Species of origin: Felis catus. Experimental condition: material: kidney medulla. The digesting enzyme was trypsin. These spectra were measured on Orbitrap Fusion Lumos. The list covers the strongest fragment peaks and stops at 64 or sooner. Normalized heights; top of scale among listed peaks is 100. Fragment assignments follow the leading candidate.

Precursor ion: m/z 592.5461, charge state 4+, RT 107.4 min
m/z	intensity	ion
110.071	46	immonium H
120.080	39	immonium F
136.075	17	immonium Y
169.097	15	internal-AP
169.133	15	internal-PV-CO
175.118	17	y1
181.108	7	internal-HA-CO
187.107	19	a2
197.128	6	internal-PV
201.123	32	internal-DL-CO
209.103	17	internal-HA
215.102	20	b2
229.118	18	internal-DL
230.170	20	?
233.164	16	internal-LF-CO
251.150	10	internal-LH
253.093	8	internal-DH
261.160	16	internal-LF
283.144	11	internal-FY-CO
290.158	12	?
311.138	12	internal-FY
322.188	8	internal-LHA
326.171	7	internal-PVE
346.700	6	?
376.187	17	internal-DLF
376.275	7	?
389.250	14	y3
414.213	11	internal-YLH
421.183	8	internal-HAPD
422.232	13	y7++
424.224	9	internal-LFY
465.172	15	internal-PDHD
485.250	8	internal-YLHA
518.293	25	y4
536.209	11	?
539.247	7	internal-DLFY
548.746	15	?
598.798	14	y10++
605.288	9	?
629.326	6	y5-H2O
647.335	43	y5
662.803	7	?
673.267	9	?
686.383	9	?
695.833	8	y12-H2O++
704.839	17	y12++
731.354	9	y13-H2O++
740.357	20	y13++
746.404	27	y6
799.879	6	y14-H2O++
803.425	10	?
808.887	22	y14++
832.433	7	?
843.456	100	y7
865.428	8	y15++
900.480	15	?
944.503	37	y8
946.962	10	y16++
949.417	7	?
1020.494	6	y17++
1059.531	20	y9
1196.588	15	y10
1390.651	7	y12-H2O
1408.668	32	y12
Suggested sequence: VDLFYLHAPDHDTPVEETLR
Confidence in the match: almost certain, 99%
PTMs: none
Monoisotopic mass: 2366.1543 Da
Error: +0.4 ppm
Matched intensity: 86%
Bonds covered: 16 of 19
Protein's organism: Felis catus
Neutral mass: 2366.155 Da
Order taken from the database: V1-D2, P9-D10, T18-L19